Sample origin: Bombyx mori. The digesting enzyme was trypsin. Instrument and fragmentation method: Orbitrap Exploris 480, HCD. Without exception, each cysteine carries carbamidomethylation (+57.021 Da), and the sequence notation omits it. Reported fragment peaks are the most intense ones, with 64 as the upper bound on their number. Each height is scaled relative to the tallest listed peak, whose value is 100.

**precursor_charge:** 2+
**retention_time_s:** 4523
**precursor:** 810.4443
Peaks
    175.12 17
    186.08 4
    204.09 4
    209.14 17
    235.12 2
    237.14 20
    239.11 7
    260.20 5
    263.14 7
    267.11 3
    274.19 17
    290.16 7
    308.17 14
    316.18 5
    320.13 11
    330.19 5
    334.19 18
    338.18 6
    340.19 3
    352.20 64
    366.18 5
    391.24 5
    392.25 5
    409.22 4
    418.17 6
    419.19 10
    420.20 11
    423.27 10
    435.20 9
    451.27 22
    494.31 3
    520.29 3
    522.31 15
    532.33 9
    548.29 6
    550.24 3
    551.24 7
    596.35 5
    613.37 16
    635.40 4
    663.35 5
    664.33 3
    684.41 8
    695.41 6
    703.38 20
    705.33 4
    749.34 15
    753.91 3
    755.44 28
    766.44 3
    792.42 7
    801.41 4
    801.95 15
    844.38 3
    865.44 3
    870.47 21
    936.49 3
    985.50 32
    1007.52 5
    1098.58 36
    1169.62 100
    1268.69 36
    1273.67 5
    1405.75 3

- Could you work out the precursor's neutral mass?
  1618.874 Da, found by subtracting 1.00728 from the m/z and multiplying the difference by 2.

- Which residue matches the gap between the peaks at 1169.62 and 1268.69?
  Subtraction gives 99.07, which matches the residue mass of valine (V) (99.07).

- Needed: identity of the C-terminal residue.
  Arginine, R.

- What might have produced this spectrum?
  LTHVALDDAAPLEVR, probability 99%

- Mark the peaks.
  175.12 y(1)+, 209.14 int. HV-CO, 237.14 int. HV, 239.11 int. TH, 274.19 y(2)+, 308.17 int. HVA, 334.19 b(3)-H2O+, 338.18 int. THV, 340.19 int. PLE, 352.20 b(3)+, 409.22 int. THVA, 423.27 a(4)+, 451.27 b(4)+, 494.31 a(5)+, 522.31 b(5)+, 596.35 y(5)-NH3+, 613.37 y(5)+, 684.41 y(6)+, 703.38 y(13)++, 753.91 y(14)++, 755.44 y(7)+, 865.44 b(8)+, 870.47 y(8)+, 985.50 y(9)+, 1007.52 b(10)+, 1098.58 y(10)+, 1169.62 y(11)+, 1268.69 y(12)+, 1405.75 y(13)+

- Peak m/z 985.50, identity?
  What appears at m/z 985.50 is y(9)+, namely the last 9 residues (DDAAPLEVR), charge 1+.